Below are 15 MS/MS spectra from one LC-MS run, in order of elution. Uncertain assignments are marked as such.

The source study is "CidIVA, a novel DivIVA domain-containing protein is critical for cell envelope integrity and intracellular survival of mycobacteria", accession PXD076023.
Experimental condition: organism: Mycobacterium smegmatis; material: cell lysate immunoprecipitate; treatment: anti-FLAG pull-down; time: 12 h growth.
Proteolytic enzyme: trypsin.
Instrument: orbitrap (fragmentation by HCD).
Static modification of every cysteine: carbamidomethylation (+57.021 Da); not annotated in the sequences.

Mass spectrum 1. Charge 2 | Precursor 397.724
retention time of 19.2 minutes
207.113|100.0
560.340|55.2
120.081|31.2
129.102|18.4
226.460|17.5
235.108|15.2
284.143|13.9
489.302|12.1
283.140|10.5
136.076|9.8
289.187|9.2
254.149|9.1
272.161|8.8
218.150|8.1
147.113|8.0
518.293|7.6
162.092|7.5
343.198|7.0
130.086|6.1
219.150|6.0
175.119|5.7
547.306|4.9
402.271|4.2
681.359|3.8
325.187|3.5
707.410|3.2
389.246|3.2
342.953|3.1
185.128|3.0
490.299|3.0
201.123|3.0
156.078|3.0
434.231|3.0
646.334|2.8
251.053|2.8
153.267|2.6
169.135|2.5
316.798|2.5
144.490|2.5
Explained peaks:
* 147.11 = y1 +K
* 218.15 = y2 +A
* 289.19 = y3 +A
* 402.27 = y4 +L
* 489.30 = y5 +S
* 560.34 = y6 +A
* 707.41 = y7 +F
* 235.11 = b2 +SF
* 129.10 = y1-18
* 130.09 = y1-17
* 201.12 = y2-17
* 272.16 = y3-17
* 207.11 = a2
* 185.13 = internal-LA
* 343.20 = internal-ASLA
* 120.08 = imm. F
Hits: {"SFASLAAK": 0.99}
Modifications: none
Theoretical neutral mass: 793.4334 Da

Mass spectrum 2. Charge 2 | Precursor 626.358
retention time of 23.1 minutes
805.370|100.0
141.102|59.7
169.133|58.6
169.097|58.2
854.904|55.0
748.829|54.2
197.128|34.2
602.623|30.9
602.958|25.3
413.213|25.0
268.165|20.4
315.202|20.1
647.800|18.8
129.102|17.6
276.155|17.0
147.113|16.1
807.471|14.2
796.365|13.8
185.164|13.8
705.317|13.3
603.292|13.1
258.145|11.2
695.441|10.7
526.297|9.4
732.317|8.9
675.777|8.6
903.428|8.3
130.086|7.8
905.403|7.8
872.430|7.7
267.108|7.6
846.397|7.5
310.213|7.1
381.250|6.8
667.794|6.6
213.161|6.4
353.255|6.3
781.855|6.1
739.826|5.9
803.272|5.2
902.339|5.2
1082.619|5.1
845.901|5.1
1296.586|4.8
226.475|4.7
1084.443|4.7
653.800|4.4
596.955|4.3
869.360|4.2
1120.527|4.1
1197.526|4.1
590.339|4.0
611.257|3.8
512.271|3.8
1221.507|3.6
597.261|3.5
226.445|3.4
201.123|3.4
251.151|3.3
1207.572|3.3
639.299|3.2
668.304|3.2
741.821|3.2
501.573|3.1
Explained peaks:
* 147.11 = y1 +K
* 315.20 = y3 +PA
* 695.44 = y7
* 1082.62 = y11
* 590.34 = y12^2 +P
* 169.10 = b2 +AP
* 129.10 = y1-18
* 130.09 = y1-17
* 201.12 = y2-17
* 141.10 = a2
* 268.17 = internal-PVA
* 381.25 = internal-PVAI
Hits: {"APSTAQPVAIPAK at M+1": 0.30}

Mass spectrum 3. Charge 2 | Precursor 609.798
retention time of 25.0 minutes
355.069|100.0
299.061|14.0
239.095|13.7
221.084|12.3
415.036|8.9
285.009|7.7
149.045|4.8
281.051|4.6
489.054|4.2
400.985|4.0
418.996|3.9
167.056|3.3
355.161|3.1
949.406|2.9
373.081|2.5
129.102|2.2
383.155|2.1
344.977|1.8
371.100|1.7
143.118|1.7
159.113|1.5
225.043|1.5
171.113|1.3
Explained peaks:
* 949.41 = y9
* 171.11 = b2 +GL
* 129.10 = y1-18
* 143.12 = a2
Hits: {"GLVSDDVDVDGK": 0.60}

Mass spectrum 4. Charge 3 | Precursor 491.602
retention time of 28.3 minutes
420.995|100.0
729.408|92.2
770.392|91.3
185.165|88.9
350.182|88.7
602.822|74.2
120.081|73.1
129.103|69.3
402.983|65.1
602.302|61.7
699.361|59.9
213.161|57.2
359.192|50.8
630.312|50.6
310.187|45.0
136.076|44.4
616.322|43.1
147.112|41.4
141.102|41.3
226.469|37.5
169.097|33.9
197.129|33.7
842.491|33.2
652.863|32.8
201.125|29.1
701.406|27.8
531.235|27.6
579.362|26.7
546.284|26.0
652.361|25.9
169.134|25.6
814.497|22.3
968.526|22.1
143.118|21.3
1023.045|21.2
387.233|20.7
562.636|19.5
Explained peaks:
* 147.11 = y1 +K
* 359.19 = y3 +PD
* 630.31 = y6 +VGD
* 616.32 = b6
* 729.41 = b7 +L
* 842.49 = b8 +I
* 129.10 = y1-18
* 814.50 = a8
* 136.08 = imm. Y
Hits: {"AGYRPALIVGDPDK at M+1": 0.90}
Modifications: none
Theoretical neutral mass: 1470.7831 Da

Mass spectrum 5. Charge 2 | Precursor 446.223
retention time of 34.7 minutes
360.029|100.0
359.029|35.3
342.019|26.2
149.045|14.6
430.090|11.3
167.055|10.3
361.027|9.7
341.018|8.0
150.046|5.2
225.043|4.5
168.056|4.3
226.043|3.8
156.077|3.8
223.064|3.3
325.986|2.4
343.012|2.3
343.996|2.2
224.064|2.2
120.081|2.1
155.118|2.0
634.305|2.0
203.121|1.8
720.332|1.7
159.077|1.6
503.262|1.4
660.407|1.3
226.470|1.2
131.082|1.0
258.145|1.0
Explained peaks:
* 156.08 = y1 +H
* 503.26 = y4 +FSL
* 634.31 = y5 +M
* 159.08 = b2 +TG
* 258.15 = b3 +V
* 131.08 = a2
* 120.08 = imm. F
Hits: {"TGVMFSLH": 0.65}

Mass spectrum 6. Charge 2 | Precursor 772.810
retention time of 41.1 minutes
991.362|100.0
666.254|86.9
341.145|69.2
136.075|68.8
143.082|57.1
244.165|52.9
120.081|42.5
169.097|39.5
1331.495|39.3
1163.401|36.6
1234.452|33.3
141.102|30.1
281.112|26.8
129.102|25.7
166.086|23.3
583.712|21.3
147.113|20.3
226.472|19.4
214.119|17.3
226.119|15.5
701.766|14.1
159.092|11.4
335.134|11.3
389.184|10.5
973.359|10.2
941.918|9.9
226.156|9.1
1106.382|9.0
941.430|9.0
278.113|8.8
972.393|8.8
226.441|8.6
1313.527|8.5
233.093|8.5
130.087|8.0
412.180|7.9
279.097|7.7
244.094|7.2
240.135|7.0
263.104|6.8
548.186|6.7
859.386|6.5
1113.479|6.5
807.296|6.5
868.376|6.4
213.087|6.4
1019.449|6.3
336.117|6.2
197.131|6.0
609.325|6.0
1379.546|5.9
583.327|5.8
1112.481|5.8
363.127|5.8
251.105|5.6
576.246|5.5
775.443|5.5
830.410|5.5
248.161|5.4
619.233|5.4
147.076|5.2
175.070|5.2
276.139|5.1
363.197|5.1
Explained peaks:
* 166.09 = y1 +F
* 548.19 = y5
* 991.36 = y10
* 1106.38 = y11 +D
* 1163.40 = y12 +G
* 1234.45 = y13 +A
* 1331.50 = y14 +P
* 143.08 = b2 +AA
* 214.12 = b3 +A
* 1379.55 = b16
* 973.36 = y10-18
* 226.12 = internal-PAG
* 240.14 = internal-AAP
* 244.09 = internal-AGD
* 341.15 = internal-PAGD
* 120.08 = imm. F
Hits: {"AAAPAGDPTGGMGGMDF with a sodium ion in place of a proton (+21.982 Da); the site is not settled": 0.90}

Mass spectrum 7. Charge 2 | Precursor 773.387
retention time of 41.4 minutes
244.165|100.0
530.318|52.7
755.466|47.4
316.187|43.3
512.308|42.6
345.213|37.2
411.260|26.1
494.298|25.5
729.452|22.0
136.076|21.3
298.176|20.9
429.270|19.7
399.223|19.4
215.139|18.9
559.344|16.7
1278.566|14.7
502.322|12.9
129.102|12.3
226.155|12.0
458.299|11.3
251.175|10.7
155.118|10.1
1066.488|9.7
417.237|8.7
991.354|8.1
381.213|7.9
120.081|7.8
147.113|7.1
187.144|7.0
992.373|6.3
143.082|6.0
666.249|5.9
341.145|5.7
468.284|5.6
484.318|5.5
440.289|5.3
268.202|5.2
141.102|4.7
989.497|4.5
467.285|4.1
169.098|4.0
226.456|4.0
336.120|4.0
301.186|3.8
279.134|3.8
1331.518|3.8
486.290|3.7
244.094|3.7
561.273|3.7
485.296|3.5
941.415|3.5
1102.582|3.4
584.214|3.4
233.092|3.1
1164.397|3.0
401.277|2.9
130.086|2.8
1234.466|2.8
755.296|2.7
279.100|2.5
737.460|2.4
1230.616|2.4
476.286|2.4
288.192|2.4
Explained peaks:
* 147.11 = y1 +K
* 561.27 = y5
* 989.50 = y9
* 1102.58 = y10 +I
* 244.09 = b3 +ADG
* 129.10 = y1-18
* 130.09 = y1-17
Hits: {"ADGAQIDSLLGPEMK at M+1": 0.60, "RTRDELECLEPK": 0.05}

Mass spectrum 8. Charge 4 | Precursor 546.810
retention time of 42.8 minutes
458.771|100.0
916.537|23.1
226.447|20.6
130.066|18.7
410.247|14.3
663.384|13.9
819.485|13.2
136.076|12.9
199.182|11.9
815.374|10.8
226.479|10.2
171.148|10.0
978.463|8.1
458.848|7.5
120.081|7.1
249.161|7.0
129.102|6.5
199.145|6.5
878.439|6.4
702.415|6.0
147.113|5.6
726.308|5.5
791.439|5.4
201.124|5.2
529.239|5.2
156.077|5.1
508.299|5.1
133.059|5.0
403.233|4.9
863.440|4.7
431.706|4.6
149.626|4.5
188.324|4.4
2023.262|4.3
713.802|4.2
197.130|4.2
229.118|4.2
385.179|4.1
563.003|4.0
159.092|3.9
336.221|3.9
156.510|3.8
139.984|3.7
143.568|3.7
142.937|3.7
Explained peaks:
* 508.30 = y4
* 819.49 = y7 +PLT
* 410.25 = y7^2
* 916.54 = y8 +P
* 458.77 = y8^2
* 199.18 = a2
Hits: {"IIQAVEDNSVVVPPLTHVPR at M+1": 0.60}

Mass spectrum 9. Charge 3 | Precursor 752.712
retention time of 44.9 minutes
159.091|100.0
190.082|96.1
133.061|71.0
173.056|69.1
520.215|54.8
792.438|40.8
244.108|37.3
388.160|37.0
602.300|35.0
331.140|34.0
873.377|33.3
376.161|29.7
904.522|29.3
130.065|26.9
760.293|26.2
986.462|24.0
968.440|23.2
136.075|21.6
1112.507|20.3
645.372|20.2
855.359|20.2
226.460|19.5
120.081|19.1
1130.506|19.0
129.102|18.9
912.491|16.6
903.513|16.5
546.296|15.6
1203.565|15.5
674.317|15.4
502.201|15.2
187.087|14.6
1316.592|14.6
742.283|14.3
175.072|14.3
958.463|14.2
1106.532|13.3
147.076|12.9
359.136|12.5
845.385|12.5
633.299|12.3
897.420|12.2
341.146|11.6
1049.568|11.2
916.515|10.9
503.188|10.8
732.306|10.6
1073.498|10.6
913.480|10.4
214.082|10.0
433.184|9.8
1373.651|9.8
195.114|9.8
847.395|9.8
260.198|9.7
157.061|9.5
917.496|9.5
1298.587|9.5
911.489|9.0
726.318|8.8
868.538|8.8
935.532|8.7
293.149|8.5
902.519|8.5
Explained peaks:
* 546.30 = y5
* 645.37 = y6 +V
* 792.44 = y7 +F
* 1049.57 = y10 +GTV
* 958.46 = b10-18
* 120.08 = imm. F
* 136.08 = imm. Y
Hits: {"SQTAAYGSLPTEGTVFVSVANR at M+1": 0.50, "SQ[+0.9840]TAAYGSLPTEGTVFVSVANR": 0.10}

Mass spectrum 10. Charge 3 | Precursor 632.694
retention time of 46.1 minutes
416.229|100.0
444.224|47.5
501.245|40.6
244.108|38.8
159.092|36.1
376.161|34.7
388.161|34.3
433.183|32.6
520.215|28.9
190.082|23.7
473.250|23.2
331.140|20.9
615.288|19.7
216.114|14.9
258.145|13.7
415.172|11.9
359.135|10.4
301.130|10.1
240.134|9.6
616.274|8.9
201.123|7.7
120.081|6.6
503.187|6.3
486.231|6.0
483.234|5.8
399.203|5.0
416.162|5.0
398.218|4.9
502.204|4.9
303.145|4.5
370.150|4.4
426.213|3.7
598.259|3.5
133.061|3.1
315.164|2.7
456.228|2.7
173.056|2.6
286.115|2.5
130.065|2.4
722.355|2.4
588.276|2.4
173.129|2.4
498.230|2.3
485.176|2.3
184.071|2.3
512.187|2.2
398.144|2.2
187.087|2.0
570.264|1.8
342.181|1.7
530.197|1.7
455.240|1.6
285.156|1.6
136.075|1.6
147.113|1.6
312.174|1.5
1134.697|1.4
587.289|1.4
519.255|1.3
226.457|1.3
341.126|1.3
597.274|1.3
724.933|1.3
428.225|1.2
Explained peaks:
* 147.11 = y1 +K
* 1134.70 = y10
* 724.93 = y13^2 +TNV
* 120.08 = imm. F
Hits: {"LGFETNVVQLHQVLAVK at M+1": 0.25}

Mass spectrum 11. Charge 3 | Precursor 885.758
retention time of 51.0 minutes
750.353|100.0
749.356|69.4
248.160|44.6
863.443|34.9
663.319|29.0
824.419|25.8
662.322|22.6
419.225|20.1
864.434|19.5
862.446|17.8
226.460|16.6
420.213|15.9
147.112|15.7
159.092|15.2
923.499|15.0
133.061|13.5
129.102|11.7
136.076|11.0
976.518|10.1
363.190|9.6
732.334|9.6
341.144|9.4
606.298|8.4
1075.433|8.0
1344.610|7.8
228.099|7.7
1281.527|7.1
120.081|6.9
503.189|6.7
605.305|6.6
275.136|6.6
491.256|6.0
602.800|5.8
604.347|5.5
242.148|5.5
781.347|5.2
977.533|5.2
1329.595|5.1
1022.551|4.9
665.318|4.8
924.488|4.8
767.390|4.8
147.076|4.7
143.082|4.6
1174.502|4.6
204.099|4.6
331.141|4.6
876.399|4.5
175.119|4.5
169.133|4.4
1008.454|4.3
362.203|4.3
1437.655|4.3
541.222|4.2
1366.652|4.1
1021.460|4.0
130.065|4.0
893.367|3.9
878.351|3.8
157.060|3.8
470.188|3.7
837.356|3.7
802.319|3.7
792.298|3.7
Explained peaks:
* 175.12 = y1 +R
* 491.26 = y4 +SQT
* 604.35 = y5 +L
* 767.39 = y6 +Y
* 824.42 = y7 +G
* 923.50 = y8 +V
* 1022.55 = y9 +V
* 863.44 = y15^2
* 120.08 = imm. F
* 136.08 = imm. Y
Hits: {"LDYTFSTTYPDQEAVVGYLSQTR at M+1": 0.90}
Modifications: none
Theoretical neutral mass: 2653.2548 Da

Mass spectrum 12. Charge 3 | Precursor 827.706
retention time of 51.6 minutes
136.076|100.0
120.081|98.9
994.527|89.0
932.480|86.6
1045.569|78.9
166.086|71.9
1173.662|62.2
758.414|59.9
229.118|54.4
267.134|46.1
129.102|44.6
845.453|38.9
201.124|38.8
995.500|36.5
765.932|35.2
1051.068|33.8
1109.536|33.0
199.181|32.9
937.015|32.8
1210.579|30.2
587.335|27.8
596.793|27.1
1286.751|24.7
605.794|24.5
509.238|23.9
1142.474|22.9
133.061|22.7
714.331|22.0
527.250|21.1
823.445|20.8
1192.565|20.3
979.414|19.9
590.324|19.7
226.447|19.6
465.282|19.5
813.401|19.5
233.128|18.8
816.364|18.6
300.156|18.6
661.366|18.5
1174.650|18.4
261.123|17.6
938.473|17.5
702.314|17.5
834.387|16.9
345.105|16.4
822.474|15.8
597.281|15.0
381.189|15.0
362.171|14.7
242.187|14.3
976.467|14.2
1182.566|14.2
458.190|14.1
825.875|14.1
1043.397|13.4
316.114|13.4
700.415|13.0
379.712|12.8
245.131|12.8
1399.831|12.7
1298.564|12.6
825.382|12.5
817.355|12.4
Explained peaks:
* 166.09 = y1 +F
* 267.13 = y2 +T
* 527.25 = y4 +PY
* 1182.57 = y10
* 229.12 = b2 +VE
* 300.16 = b3 +A
* 714.33 = b7
* 813.40 = b8 +V
* 976.47 = b9 +Y
* 509.24 = y4-18
* 201.12 = a2
* 316.11 = internal-AED
* 362.17 = internal-PYT
* 381.19 = internal-GSHV
* 120.08 = imm. F
* 136.08 = imm. Y
Hits: {"VEAEDLGVYYCFQGSHVPYTF": 0.90}
Modifications: only the fixed ones
Theoretical neutral mass: 2480.0995 Da

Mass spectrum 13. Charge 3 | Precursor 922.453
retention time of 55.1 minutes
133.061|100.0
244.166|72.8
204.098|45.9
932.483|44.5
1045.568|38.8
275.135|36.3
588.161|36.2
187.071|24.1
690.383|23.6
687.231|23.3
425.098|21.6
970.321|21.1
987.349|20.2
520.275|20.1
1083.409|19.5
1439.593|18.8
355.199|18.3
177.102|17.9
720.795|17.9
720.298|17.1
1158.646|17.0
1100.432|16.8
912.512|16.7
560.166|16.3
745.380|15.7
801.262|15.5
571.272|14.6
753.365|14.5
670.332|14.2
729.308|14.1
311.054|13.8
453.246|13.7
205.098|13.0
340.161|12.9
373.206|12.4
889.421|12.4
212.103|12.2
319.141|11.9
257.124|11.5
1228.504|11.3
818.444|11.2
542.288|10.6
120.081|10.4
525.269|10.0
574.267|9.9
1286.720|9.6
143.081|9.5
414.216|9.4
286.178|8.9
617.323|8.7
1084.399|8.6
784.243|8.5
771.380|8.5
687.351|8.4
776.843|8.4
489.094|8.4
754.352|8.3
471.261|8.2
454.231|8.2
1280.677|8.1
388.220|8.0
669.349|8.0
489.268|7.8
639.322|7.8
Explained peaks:
* 244.17 = y2 +PK
* 373.21 = y3 +E
* 520.28 = y4 +F
* 690.38 = y6 +GI
* 818.44 = y7 +Q
* 932.48 = y8 +N
* 1045.57 = y9 +L
* 1158.65 = y10 +L
* 1286.72 = y11 +Q
* 205.10 = b2 +GF
* 319.14 = b3 +N
* 574.27 = b6 +PAS
* 687.35 = b7 +L
* 889.42 = b9 +SD
* 355.20 = y3-18
* 669.35 = b7-18
* 670.33 = b7-17
* 177.10 = a2
* 571.27 = internal-PASLSD
* 120.08 = imm. F
Hits: {"GFNPASLSDPSEM[+15.9949]EQLLNQGIFEPK at M+1": 0.90}
Modifications: oxidation on M13
Theoretical neutral mass: 2763.3062 Da

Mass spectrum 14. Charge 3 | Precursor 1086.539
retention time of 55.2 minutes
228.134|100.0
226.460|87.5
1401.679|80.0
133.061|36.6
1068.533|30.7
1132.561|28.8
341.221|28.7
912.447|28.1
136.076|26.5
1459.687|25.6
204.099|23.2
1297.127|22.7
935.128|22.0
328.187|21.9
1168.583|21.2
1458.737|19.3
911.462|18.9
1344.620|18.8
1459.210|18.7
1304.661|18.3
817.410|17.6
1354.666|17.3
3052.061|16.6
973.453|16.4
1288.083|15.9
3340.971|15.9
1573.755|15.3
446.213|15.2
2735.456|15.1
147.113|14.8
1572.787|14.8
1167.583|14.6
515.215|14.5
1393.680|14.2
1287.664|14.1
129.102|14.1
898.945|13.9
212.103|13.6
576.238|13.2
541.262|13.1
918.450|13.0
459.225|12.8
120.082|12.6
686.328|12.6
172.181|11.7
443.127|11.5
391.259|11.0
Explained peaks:
* 912.45 = y8
* 1068.53 = y10 +GV
* 1459.69 = y13 +DEF
* 1572.79 = y14 +L
* 1167.58 = y21^2
* 1401.68 = y25^2
* 228.13 = b2 +VQ
* 341.22 = b3 +L
* 898.95 = y16-17^2
* 1288.08 = y23-17^2
* 1344.62 = y24-17^2
* 120.08 = imm. F
* 136.08 = imm. Y
Hits: {"VQLNPLEEASAYQQLLDEFGVTHDELAAR at M+1": 0.45, "VQLN[+0.9840]PLEEASAYQQLLDEFGVTHDELAAR": 0.30, "VQLNPLEEASAYQ[+0.9840]QLLDEFGVTHDELAAR": 0.10, "VQLNPLEEASAYQQ[+0.9840]LLDEFGVTHDELAAR": 0.05}

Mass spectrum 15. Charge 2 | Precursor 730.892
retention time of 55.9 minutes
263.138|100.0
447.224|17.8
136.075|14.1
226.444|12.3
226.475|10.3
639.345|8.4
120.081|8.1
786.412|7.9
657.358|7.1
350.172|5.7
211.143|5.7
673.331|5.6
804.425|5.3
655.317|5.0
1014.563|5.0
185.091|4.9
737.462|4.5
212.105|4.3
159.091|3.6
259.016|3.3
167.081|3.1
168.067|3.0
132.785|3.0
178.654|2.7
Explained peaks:
* 263.14 = y2 +PF
* 350.17 = y3 +S
* 447.22 = y4 +P
* 657.36 = b7
* 804.43 = b8 +F
* 1014.56 = b10 +PL
* 639.35 = b7-18
* 786.41 = b8-18
* 167.08 = internal-PS-18
* 185.09 = internal-PS
* 211.14 = internal-PL
* 120.08 = imm. F
Hits: {"ISIGGQTFPLPSPF": 0.90}
Modifications: none
Theoretical neutral mass: 1459.7711 Da